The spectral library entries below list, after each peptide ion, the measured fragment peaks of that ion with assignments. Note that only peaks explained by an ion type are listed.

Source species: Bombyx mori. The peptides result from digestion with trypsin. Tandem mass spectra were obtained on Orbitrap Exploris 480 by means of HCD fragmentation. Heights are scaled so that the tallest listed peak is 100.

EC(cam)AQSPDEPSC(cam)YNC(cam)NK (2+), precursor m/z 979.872
mz:200.103; y:18; ann:internal-AQ
mz:216.098; y:14; ann:internal-QS
mz:261.156; y:8; ann:y2+
mz:272.071; y:49; ann:b2-H2O+
mz:287.135; y:13; ann:internal-AQS
mz:290.081; y:33; ann:b2+
mz:342.131; y:16; ann:internal-PDE
mz:343.107; y:40; ann:b3-H2O+
mz:360.135; y:27; ann:internal-C(cam)AQ
mz:361.118; y:19; ann:b3+
mz:421.187; y:15; ann:y3+
mz:429.160; y:10; ann:internal-SPDE
mz:471.168; y:11; ann:b4-H2O+
mz:535.234; y:21; ann:y4+
mz:558.201; y:24; ann:b5-H2O+
mz:576.210; y:13; ann:b5+
mz:692.273; y:9; ann:y11++
mz:692.773; y:9; ann:y11++ iso1
mz:698.294; y:14; ann:y5+
mz:858.323; y:14; ann:y6+
mz:945.359; y:9; ann:y7+
mz:1025.382; y:15; ann:y8-NH3+
mz:1042.411; y:100; ann:y8+
mz:1153.437; y:10; ann:y9-H2O+
mz:1171.454; y:21; ann:y9+
mz:1286.476; y:11; ann:y10+
mz:1366.515; y:14; ann:y11-NH3+
mz:1383.536; y:95; ann:y11+
mz:1470.566; y:41; ann:y12+
Match confidence: very strong

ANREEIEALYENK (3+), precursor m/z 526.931
mz:201.087; y:7; ann:internal-EA
mz:244.130; y:14; ann:y2-NH3+
mz:261.157; y:46; ann:y2+
mz:265.119; y:8; ann:internal-YE-CO
mz:293.114; y:12; ann:internal-YE
mz:372.189; y:22; ann:y3-H2O+
mz:390.199; y:20; ann:y3+
mz:471.230; y:10; ann:b4+
mz:529.235; y:8; ann:internal-NREE
mz:553.264; y:56; ann:y4+
mz:572.281; y:28; ann:a5+
mz:600.275; y:100; ann:b5+
mz:666.348; y:20; ann:y5+
mz:685.370; y:7; ann:a6+
mz:713.359; y:33; ann:b6+
mz:737.386; y:27; ann:y6+
mz:814.408; y:10; ann:a7+
mz:842.402; y:38; ann:b7+
mz:848.421; y:7; ann:y7-H2O+
mz:866.427; y:11; ann:y7+
mz:885.450; y:8; ann:a8+
mz:913.441; y:23; ann:b8+
Match confidence: very strong

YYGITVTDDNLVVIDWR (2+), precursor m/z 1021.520
mz:173.130; y:4; ann:internal-TV-CO
mz:175.120; y:12; ann:y1+
mz:201.124; y:5; ann:internal-TV
mz:254.151; y:7; ann:internal-GIT-H2O
mz:272.160; y:9; ann:internal-GIT
mz:299.140; y:40; ann:a2+
mz:327.135; y:32; ann:b2+
mz:361.199; y:100; ann:y2+
mz:384.157; y:66; ann:b3+
mz:469.248; y:16; ann:a4+
mz:476.227; y:15; ann:y3+
mz:497.240; y:5; ann:b4+
mz:580.278; y:4; ann:b5-H2O+
mz:589.314; y:15; ann:y4+
mz:688.383; y:23; ann:y5+
mz:787.452; y:13; ann:y6+
mz:900.535; y:6; ann:y7+
mz:1014.574; y:19; ann:y8+
mz:1129.609; y:16; ann:y9+
mz:1244.637; y:26; ann:y10+
mz:1345.680; y:73; ann:y11+
mz:1444.749; y:30; ann:y12+
mz:1545.797; y:61; ann:y13+
mz:1658.881; y:4; ann:y14+
mz:1715.912; y:13; ann:y15+
Match confidence: very strong